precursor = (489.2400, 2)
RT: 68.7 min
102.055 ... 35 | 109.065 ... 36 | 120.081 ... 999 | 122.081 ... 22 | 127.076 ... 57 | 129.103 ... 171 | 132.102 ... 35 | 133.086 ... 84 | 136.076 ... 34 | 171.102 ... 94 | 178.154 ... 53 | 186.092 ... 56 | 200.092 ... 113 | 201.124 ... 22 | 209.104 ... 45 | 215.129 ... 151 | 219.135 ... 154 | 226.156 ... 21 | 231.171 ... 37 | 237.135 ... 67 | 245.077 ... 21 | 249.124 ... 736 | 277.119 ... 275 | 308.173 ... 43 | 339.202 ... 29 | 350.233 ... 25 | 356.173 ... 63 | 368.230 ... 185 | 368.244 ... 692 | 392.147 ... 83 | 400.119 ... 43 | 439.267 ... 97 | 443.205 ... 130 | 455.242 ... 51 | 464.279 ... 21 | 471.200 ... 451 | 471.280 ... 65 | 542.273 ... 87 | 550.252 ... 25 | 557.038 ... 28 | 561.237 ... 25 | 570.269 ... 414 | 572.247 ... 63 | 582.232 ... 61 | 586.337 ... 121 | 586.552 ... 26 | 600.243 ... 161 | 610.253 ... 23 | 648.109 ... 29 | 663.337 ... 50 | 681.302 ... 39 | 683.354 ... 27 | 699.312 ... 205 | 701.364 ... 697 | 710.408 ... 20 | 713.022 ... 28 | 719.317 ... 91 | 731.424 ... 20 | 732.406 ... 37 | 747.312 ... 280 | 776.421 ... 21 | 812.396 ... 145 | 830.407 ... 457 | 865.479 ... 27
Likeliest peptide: FEDFAHVI
How sure: 99%
Modifications: none
Formula: C47H64N10O13
Calculated monoisotopic mass: 976.4654 Da
Precursor mass error: +0.0 ppm
Matched intensity: 60%
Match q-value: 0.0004
Source protein: Pre-mRNA-processing factor 40 homolog B (PRPF40B, Q6NWY9)
Residues: 579-586
Organism: Homo sapiens
Precursor neutral mass: 976.465 Da
Order taken from the database: none
Fragment ions: 102.055 [imm(E)]; 120.081 [imm(F)]; 132.102 [y1]; 209.104 [internal-AH]; 231.171 [y2]; 237.135 [internal-HV]; 245.077 [internal-ED]; 249.124 [a2]; 277.119 [b2]; 308.173 [internal-AHV]; 356.173 [internal-FAH]; 368.230 [y3]; 392.147 [b3]; 439.267 [y4]; 455.242 [internal-FAHV]; 471.200 [internal-DFAH]; 586.337 [y5]; 610.253 [b5]; 683.354 [y6-H2O]; 701.364 [y6]; 719.317 [a6]; 747.312 [b6]; 812.396 [y7-H2O]; 830.407 [y7]

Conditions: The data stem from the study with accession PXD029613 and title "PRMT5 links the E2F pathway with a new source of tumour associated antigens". Source organism: Homo sapiens. Recorded for this sample: strain: HCT116; material: colon cancer cells. No protease digestion was performed before the peptides were measured. Tandem mass spectra were obtained on Orbitrap Fusion Lumos.